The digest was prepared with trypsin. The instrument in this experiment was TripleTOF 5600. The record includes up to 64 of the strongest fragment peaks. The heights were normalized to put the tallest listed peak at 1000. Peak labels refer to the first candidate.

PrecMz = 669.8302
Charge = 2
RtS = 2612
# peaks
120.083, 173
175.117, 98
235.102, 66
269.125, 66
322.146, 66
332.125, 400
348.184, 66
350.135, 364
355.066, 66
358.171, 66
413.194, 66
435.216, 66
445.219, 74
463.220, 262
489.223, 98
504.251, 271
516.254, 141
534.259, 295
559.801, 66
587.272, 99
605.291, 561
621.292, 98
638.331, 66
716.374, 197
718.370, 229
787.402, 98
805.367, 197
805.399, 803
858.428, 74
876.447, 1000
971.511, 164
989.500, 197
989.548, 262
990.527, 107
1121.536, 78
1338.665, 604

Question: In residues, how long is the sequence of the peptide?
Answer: The peptide is 12 residues long.

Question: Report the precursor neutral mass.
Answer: Multiplying (m/z − 1.00728) by 2 gives a neutral mass of 1337.646 Da.

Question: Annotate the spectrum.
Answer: imm. F = 120.083 | y1 = 175.117 | a3 = 322.146 | b3-18 = 332.125 | b3 = 350.135 | y3-17 = 358.171 | b4 = 463.220 | y4 = 504.251 | b5-18 = 516.254 | b5 = 534.259 | y10-18^2 = 559.801 | y5-18 = 587.272 | y5 = 605.291 | b6 = 621.292 | b7-18 = 716.374 | y6 = 718.370 | y7-18 = 787.402 | y7 = 805.399 | y8-18 = 858.428 | y8 = 876.447 | y9-18 = 971.511 | precursor = 1338.665

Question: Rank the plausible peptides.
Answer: DSFLASLTEAER - near certain, 99%

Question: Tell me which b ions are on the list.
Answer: b3, b4, b5 and b6.

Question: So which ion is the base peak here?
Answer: The ion y8 accounts for m/z 876.447: the last 8 residues (ASLTEAER), charge 1+.

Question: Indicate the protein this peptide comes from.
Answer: Stringent starvation protein A (sspA, P0ACA5, Escherichia coli), residues 194 to 205.